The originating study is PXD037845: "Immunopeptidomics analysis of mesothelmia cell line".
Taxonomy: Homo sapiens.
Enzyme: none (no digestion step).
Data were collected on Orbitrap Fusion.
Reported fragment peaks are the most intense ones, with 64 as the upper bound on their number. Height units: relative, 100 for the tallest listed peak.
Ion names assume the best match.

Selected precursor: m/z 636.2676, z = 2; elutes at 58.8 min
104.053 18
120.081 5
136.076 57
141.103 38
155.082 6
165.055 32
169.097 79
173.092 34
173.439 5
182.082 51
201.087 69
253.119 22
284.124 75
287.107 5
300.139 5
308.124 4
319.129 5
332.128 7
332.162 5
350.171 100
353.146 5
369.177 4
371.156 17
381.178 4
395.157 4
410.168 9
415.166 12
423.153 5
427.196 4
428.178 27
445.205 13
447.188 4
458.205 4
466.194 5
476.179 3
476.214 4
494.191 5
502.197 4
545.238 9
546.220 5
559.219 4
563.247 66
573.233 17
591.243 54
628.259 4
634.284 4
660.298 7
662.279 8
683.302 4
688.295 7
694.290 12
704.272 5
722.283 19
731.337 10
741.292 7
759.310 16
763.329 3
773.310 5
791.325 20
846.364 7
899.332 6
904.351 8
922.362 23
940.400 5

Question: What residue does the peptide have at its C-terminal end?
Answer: Tyrosine (Y)

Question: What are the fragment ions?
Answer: y1 +Y (182.082); y2 +A (253.119); y3 +P (350.171); y9 (940.400); b2 +AE (201.087); b3 +M (332.128); b9 (922.362); y3-H2O (332.162); b8-H2O (741.292); b9-H2O (904.351); a2 (173.092); internal PAD (284.124); internal MPA (300.139); internal SGY (308.124); internal PADS (371.156); internal MPAD (415.166); internal DSGY (423.153); internal PADSG (428.178); internal PADSGY (591.243); M immonium (104.053); Y immonium (136.076)

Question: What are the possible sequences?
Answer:
1) AEMPADSGYPAY - confident

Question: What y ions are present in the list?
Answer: y1, y2, y3 and y9.

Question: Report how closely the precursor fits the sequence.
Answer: Against the calculated m/z of 636.2661, the error is +2.4 ppm.